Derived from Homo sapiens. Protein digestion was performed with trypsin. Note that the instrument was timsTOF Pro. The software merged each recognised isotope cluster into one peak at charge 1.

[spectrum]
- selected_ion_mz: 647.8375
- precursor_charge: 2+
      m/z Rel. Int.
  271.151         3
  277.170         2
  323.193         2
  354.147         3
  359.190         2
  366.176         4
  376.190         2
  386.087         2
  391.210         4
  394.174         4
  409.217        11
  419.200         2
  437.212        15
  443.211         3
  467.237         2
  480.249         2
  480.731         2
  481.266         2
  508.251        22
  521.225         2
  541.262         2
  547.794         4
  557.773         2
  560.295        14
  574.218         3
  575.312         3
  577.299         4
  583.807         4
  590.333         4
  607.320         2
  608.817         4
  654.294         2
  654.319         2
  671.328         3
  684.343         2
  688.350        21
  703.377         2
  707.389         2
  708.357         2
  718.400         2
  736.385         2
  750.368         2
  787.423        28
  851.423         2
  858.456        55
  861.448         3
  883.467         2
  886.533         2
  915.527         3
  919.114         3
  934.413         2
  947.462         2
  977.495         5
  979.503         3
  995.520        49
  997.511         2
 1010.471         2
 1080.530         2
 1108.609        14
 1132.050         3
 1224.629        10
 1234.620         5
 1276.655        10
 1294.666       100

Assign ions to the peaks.
560.295: y5
688.350: y6 +Q
787.423: y7 +V
858.456: y8 +A
995.520: y9 +H
1108.609: y10 +L
437.212: b4
508.251: b5 +A
607.320: b6 +V
671.328: y6-17
419.200: b4-18
359.190: b7-18^2+
480.731: b9-18^2+
409.217: a4
1294.666: prec
366.176: internal DLH

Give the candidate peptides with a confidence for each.
ADLHAVQGWAAR
ID confidence: almost certain, 99%

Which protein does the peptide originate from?
Pentraxin-related protein PTX3 (PTX3, P26022), residues 161 to 172.

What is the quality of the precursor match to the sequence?
The calculated m/z is 647.8362, so the error is +2.0 ppm.